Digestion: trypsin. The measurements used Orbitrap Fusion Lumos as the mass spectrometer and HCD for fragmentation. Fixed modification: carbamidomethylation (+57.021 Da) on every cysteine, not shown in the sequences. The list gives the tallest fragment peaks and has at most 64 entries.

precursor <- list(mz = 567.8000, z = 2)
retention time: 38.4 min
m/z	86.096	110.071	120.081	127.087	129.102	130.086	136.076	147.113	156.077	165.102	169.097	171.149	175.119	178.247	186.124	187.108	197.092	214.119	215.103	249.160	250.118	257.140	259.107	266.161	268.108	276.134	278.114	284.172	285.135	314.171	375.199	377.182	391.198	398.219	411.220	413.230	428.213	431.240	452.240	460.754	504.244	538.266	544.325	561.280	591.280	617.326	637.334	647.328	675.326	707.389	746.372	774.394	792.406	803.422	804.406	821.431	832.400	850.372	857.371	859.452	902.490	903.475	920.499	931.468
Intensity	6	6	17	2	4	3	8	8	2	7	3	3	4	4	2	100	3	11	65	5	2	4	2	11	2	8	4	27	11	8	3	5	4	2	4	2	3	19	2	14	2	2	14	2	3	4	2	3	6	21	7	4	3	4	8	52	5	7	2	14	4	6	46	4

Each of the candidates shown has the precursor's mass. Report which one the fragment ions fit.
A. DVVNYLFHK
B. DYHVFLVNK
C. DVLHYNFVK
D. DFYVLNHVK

Selected: A, DVVNYLFHK. b and y ions that find a matching peak: 13 for A, 1 for B, 4 for C and 1 for D.

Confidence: 99%
Matched peaks:
m/z 147.113: y1+
m/z 284.172: y2+
m/z 431.240: y3+
m/z 544.325: y4+
m/z 707.389: y5+
m/z 821.431: y6+
m/z 411.220: y6++
m/z 920.499: y7+
m/z 460.754: y7++
m/z 215.103: b2+
m/z 314.171: b3+
m/z 428.213: b4+
m/z 591.280: b5+
m/z 129.102: y1-H2O+
m/z 130.086: y1-NH3+
m/z 266.161: y2-H2O+
m/z 413.230: y3-H2O+
m/z 804.406: y6-NH3+
m/z 903.475: y7-NH3+
m/z 452.240: y7-NH3++
m/z 197.092: b2-H2O+
m/z 187.108: a2+
m/z 186.124: int. VN-CO
m/z 214.119: int. VN
m/z 250.118: int. NY-CO
m/z 257.140: int. FH-CO
m/z 278.114: int. NY
m/z 285.135: int. FH
m/z 377.182: int. VNY
m/z 391.198: int. NYL
m/z 398.219: int. LFH
m/z 538.266: int. NYLF
m/z 561.280: int. YLFH
m/z 86.096: Imm-L/I
m/z 110.071: Imm-H
m/z 120.081: Imm-F
m/z 136.076: Imm-Y